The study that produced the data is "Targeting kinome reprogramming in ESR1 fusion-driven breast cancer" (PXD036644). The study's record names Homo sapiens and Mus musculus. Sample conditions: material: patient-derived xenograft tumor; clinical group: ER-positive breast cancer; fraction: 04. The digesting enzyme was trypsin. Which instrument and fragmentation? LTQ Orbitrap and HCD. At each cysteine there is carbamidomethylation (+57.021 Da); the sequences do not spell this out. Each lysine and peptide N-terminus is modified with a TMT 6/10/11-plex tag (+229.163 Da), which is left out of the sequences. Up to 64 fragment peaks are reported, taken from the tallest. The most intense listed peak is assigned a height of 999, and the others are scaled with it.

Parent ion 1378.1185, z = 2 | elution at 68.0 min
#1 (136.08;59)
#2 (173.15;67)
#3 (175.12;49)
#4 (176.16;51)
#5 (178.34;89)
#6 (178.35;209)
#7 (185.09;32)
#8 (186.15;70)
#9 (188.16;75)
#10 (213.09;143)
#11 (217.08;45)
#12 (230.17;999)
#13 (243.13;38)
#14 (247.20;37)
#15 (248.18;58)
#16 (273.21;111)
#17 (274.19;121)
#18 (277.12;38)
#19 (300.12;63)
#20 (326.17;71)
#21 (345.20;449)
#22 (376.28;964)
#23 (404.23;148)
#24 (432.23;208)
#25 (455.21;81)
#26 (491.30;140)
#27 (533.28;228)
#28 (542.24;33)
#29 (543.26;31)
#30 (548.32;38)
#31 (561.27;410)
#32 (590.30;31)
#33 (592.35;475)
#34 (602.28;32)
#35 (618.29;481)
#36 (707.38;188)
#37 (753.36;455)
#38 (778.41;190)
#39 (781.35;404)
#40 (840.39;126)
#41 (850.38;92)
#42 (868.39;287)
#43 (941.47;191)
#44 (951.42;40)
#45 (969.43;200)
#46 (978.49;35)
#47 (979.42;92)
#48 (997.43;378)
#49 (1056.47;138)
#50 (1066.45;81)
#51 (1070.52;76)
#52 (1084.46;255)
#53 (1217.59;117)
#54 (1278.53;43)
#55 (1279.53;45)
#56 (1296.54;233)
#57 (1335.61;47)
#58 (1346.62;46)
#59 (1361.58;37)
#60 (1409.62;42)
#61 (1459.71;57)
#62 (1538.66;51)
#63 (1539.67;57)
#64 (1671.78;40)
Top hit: DSEGYSESPDLEFEYADTDK (90%)
Elemental formula: C114[13C]8H177N23[15N]2O47
Error: -7.7 ppm
Share of listed intensity explained: 89%
Bonds covered: 18 of 19
Measured neutral mass: 2754.222 Da
Stretches of unproven order: P9-D10
Ion assignments:
136.08,immonium Y
185.09,int SP
213.09,int PD
217.08,int SE
230.17,tag ion
243.13,int LE
277.12,int EF
300.12,int SPD
326.17,int PDL
345.20,b1
376.28,y1
404.23,a2
432.23,b2
455.21,int PDLE
491.30,y2
533.28,a3
543.26,b3-H2O
561.27,b3
590.30,a4
592.35,y3
602.28,int PDLEF
618.29,b4
707.38,y4
753.36,a5
778.41,y5
781.35,b5
840.39,a6
850.38,b6-H2O
868.39,b6
941.47,y6
969.43,a7
979.42,b7-H2O
997.43,b7
1056.47,a8
1066.45,b8-H2O
1070.52,y7
1084.46,b8
1217.59,y8
1278.53,b10-H2O
1279.53,b10-H2O iso1
1296.54,b10
1346.62,y9
1409.62,b11
1459.71,y10
1538.66,b12
1539.67,b12 iso1
1671.78,y12